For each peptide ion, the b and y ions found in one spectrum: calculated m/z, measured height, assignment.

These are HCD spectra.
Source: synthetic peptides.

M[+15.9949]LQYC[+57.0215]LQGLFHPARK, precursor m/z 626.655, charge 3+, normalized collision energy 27
1) 147.1128|0.020 y1
2) 261.1267|0.240 b2
3) 304.6850|0.030 y5^2+
4) 378.2192|0.020 y6^2+
5) 389.1853|0.260 b3
6) 434.7612|0.010 y7^2+
7) 463.2720|0.090 y8^2+
8) 471.3038|0.240 y4
9) 527.3013|0.090 y9^2+
10) 552.2487|0.040 b4
11) 583.8433|0.200 y10^2+
12) 608.3627|0.120 y5
13) 663.8586|0.360 y11^2+
14) 704.3311|0.020 b11^2+
15) 712.2793|0.010 b5
16) 745.3903|1.000 y12^2+
17) 755.4311|0.080 y6
18) 809.4196|0.890 y13^2+
19) 865.9616|0.150 y14^2+
20) 925.5366|0.100 y8
21) 1053.5952|0.040 y9

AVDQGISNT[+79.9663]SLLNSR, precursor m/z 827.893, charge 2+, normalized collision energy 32
1) 171.1128|0.380 b2
2) 175.1190|0.210 y1
3) 262.1510|0.270 y2
4) 286.1397|0.190 b3
5) 376.1939|0.440 y3
6) 414.1983|0.180 b4
7) 471.2198|0.350 b5
8) 489.2780|0.530 y4
9) 584.3038|0.090 b6
10) 602.3621|0.250 y5
11) 689.3940|0.540 y6
12) 984.4510|0.140 y8
13) 1071.4830|1.000 y9
14) 1184.5671|0.180 y10
15) 1241.5885|0.410 y11

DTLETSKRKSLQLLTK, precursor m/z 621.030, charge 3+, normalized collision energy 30
1) 147.1128|0.373 y1
2) 217.0819|0.418 b2
3) 248.1605|0.239 y2
4) 330.1660|0.075 b3
5) 361.2445|0.060 y3
6) 459.2086|0.030 b4
7) 474.3286|0.030 y4
8) 530.2933|0.149 b9^2+
9) 543.8533|0.045 y9^2+
10) 573.8093|0.030 b10^2+
11) 630.3513|0.030 b11^2+
12) 651.4168|0.164 y11^2+
13) 694.3806|0.030 b12^2+
14) 701.9407|0.642 y12^2+
15) 750.9227|0.090 b13^2+
16) 766.4620|1.000 y13^2+
17) 802.5033|0.045 y7
18) 807.4647|0.179 b14^2+
19) 823.0040|0.731 y14^2+
20) 857.9885|0.119 b15^2+

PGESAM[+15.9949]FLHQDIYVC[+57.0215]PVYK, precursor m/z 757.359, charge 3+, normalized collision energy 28
1) 147.1128|0.238 y1
2) 155.0815|0.524 b2
3) 284.1241|0.524 b3
4) 310.1761|0.667 y2
5) 371.1561|0.143 b4
6) 442.1932|0.095 b5
7) 493.7237|0.238 b9^2+
8) 506.2973|0.571 y4
9) 557.7529|0.286 b10^2+
10) 589.2286|0.143 b6
11) 615.2664|1.000 b11^2+
12) 666.3279|0.524 y5
13) 671.8085|0.476 b12^2+
14) 711.3477|0.428 y11^2+
15) 753.3401|0.381 b13^2+
16) 765.3964|0.381 y6
17) 802.8743|0.190 b14^2+
18) 841.4240|0.095 y13^2+
19) 849.3811|0.190 b8
20) 882.8896|0.190 b15^2+
21) 914.9417|0.095 y14^2+
22) 928.4597|0.667 y7
23) 950.4602|0.238 y15^2+
24) 986.4400|0.143 b9
25) 993.9763|0.381 y16^2+
26) 1041.5438|0.238 y8
27) 1058.4976|0.190 y17^2+
28) 1087.0083|0.667 y18^2+
29) 1156.5707|0.333 y9
30) 1284.6293|0.190 y10
31) 1342.6096|0.048 b12
32) 1421.6882|0.095 y11

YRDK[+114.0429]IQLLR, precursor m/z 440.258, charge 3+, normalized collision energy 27
1) 175.1190|0.150 y1
2) 265.1765|0.040 y4^2+
3) 288.2030|0.200 y2
4) 320.1717|0.050 b2
5) 321.7185|0.030 y5^2+
6) 339.1719|0.140 b4^2+
7) 395.7140|0.160 b5^2+
8) 401.2871|0.610 y3
9) 435.1987|0.100 b3
10) 459.7432|0.080 b6^2+
11) 529.3456|1.000 y4
12) 578.3515|0.050 y8^2+
13) 642.4297|0.090 y5
14) 677.3365|0.260 b4
15) 790.4206|0.110 b5
16) 918.4792|0.030 b6

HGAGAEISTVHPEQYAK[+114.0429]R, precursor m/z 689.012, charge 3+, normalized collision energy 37
1) 175.1190|0.120 y1
2) 195.0876|0.220 b2
3) 266.1248|0.050 b3
4) 318.6586|0.020 b7^2+
5) 323.1462|0.020 b4
6) 394.1833|0.050 b5
7) 417.2568|0.020 y2
8) 488.2939|0.050 y3
9) 503.2592|0.060 y7^2+
10) 523.2260|0.200 b6
11) 530.7621|0.010 b11^2+
12) 571.7887|0.040 y8^2+
13) 636.3100|0.110 b7
14) 651.3573|0.100 y4
15) 715.3628|0.020 y11^2+
16) 723.3420|0.040 b8
17) 779.4158|0.190 y5
18) 789.3708|0.040 b15^2+
19) 824.3897|0.080 b9
20) 836.4261|0.010 y13^2+
21) 900.4554|0.020 y15^2+
22) 908.4584|0.130 y6
23) 923.4581|0.120 b10
24) 964.4847|0.030 y17^2+
25) 1005.5112|1.000 y7
26) 1060.5171|0.030 b11
27) 1142.5702|0.210 y8
28) 1241.6385|0.040 y9
29) 1342.6863|0.030 y10
30) 1429.7183|0.060 y11

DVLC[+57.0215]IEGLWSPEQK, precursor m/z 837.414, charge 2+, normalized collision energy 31
1) 147.1128|0.080 y1
2) 215.1026|0.550 b2
3) 275.1714|0.150 y2
4) 328.1867|0.310 b3
5) 404.2140|0.020 y3
6) 488.2173|0.280 b4
7) 501.2667|1.000 y4
8) 588.2988|0.690 y5
9) 601.3014|0.060 b5
10) 673.8241|0.010 y11^2+
11) 730.3440|0.040 b6
12) 774.3781|0.510 y6
13) 787.3655|0.090 b7
14) 887.4622|0.120 y7
15) 900.4495|0.070 b8
16) 944.4836|0.670 y8
17) 1073.5262|0.750 y9
18) 1086.5288|0.040 b9
19) 1173.5609|0.020 b10
20) 1186.6102|0.400 y10
21) 1346.6409|0.220 y11
22) 1459.7250|0.050 y12

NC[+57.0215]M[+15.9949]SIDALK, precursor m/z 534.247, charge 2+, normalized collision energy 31
1) 147.1128|0.660 y1
2) 260.1969|0.210 y2
3) 275.0808|0.590 b2
4) 331.2340|0.410 y3
5) 422.1162|0.140 b3
6) 446.2609|0.610 y4
7) 477.2252|0.670 y8^2+
8) 559.3450|0.310 y5
9) 646.3770|1.000 y6
10) 793.4124|0.830 y7
11) 953.4431|0.100 y8

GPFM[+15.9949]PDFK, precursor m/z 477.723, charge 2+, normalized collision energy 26
1) 147.1128|0.150 y1
2) 155.0815|0.440 b2
3) 294.1812|0.950 y2
4) 302.1499|0.320 b3
5) 400.6860|0.070 y6^2+
6) 409.2082|0.050 y3
7) 506.2609|1.000 y4
8) 653.2963|0.420 y5
9) 661.2650|0.240 b6
10) 800.3647|0.750 y6
11) 808.3334|0.030 b7

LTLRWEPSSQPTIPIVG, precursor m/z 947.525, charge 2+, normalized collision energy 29
1) 175.1077|0.090 y2
2) 385.2445|0.940 y4
3) 484.3242|0.040 b4
4) 498.3286|0.050 y5
5) 599.8144|0.130 b10^2+
6) 648.3408|0.030 b11^2+
7) 696.4291|0.110 y7
8) 698.8646|0.080 b12^2+
9) 755.4066|0.090 b13^2+
10) 799.4461|0.400 b6
11) 803.9330|0.040 b14^2+
12) 896.4988|0.030 b7
13) 983.5309|0.070 b8
14) 1070.5629|0.090 b9
15) 1095.6045|0.040 y11
16) 1198.6215|0.640 b10
17) 1396.7219|0.120 b12
18) 1509.8060|1.000 b13

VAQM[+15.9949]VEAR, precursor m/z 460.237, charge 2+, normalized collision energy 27
1) 171.1128|0.460 b2
2) 175.1190|0.160 y1
3) 246.1561|0.420 y2
4) 299.1714|0.190 b3
5) 311.1549|0.020 y5^2+
6) 375.1842|0.840 y6^2+
7) 410.7027|0.520 y7^2+
8) 446.2068|0.140 b4
9) 474.2671|0.630 y4
10) 545.2752|0.020 b5
11) 621.3025|1.000 y5
12) 749.3610|0.880 y6
13) 820.3982|0.530 y7

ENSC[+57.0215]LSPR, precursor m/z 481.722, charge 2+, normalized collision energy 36
1) 175.1190|0.650 y1
2) 244.0928|0.170 b2
3) 272.1717|0.630 y2
4) 331.1248|0.040 b3
5) 359.2037|1.000 y3
6) 472.2878|0.930 y4
7) 632.3185|0.430 y5
8) 719.3505|0.740 y6
9) 833.3934|0.040 y7